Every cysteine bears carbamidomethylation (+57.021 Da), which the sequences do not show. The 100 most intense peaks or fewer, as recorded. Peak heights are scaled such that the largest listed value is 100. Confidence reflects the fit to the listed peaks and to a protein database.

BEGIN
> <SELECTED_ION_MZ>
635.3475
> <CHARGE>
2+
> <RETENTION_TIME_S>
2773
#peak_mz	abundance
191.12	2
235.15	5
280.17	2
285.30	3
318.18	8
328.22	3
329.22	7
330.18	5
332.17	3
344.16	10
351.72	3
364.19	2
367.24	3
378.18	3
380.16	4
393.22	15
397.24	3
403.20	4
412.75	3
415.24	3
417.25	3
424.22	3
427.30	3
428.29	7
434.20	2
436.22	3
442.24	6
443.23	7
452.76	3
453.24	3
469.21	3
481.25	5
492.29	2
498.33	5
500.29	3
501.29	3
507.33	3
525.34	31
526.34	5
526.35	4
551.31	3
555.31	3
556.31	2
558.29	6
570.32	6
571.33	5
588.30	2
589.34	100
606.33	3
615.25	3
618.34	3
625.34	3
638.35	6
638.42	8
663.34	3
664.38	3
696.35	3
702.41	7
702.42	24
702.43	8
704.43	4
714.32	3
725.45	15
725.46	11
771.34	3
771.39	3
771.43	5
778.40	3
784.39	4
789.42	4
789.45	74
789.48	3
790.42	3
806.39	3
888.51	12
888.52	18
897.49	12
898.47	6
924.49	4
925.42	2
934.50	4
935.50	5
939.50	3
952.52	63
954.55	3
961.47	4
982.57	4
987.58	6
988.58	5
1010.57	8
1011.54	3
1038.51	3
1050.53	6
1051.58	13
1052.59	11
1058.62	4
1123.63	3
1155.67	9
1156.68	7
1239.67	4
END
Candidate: FAVYSLPVM(+15.99)VK
Confidence in the match: near certain, 99%
Modifications: oxidation on M9 | Monoisotopic mass: 1268.6839 Da | Cleavages seen: 7 of 10 | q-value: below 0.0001 | Precursor neutral mass: 1268.680 Da | Stretches of unproven order: F1-A2, M9-K11
Assigned peaks: 589.34 -> y5, 789.45 -> y7, 952.52 -> y8, 525.34 -> y5-CH4SO, 702.42 -> y6, 888.52 -> y8-CH4SO, 393.22 -> y3, 725.45 -> y7-CH4SO, 1051.58 -> y9, 1052.59 -> y9 iso1, 344.16 -> int(PVM(+15.99)), 318.18 -> b3, 329.22 -> y3-CH4SO, 428.29 -> y4-CH4SO, 443.23 -> int(PVM(+15.99)V), 481.25 -> b4, 935.50 -> y8-NH3, 526.34 -> y5-CH4SO iso1, 526.35 -> y5-CH4SO iso1, 1058.62 -> y10-CH4SO, 934.50 -> y8-H2O, 364.19 -> int(YSL), 191.12 -> a2, 492.29 -> y4

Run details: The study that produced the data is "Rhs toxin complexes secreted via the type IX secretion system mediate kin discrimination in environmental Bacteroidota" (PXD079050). The sample analysed here came from Chryseobacterium nematophagum. Conditions of this sample: material: culture supernatant (secreted proteins); genotype: wild type; time: overnight culture; extract: TCA precipitation. The proteins were cleaved with trypsin. Note that the instrument was timsTOF HT.